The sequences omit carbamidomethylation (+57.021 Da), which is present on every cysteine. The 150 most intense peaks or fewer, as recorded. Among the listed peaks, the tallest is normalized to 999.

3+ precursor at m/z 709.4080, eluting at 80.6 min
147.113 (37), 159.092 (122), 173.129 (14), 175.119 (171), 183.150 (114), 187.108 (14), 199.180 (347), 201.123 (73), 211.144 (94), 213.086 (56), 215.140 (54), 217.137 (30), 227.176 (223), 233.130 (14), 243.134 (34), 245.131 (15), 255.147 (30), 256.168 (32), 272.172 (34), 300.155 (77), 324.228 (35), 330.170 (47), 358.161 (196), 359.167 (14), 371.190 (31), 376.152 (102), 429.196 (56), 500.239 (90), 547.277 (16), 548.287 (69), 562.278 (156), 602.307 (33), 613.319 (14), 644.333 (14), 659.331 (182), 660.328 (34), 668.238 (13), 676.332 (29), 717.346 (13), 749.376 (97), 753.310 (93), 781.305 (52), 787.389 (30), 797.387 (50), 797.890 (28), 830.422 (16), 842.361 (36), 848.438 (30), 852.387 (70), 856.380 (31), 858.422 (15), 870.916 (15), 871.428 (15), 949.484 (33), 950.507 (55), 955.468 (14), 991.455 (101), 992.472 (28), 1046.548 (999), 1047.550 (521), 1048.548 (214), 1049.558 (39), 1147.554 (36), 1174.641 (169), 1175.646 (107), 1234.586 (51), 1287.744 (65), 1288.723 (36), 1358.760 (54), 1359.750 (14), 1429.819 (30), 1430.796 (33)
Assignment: ILIEDIAALKPTVFCAVPR (0.99)
PTMs: only the fixed ones
Molecular formula: C98H164N24O26S
Theoretical neutral mass: 2125.1969 Da
Matched intensity: 63%
Stretches of unproven order: I3-I6, A8-L9, C15-V17
Assigned peaks:
internal TV-CO	173.129
y1	175.119
a2	199.180
internal TV	201.123
internal IE-CO	215.140
b2	227.176
internal IE	243.134
y2-NH3	255.147
internal IAA	256.168
y2	272.172
internal DIA	300.155
internal IED	358.161
internal IED 13C	359.167
internal DIAA	371.190
internal EDIA	429.196
y5	602.307
y6	749.376
y7	848.438
y8	949.484
y9	1046.548
y9 13C	1047.550
y9 13C2	1048.548
y9 13C3	1049.558
y10	1174.641
y10 13C	1175.646
y12	1358.760
y13	1429.819

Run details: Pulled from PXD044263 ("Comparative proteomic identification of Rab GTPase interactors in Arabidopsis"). Species: Arabidopsis thaliana. Sample details: strain: Col-0; material: roots; treatment: naphthyl acetic acid; dose: 5 µM; time: 3 days after treatment (17 days growth); medium: 0.3x Murashige and Skoog, 1% sucrose, liquid; extract: anti-GFP co-immunoprecipitation of crosslinked microsomes. Protease used: trypsin. Instrument used: Q Exactive.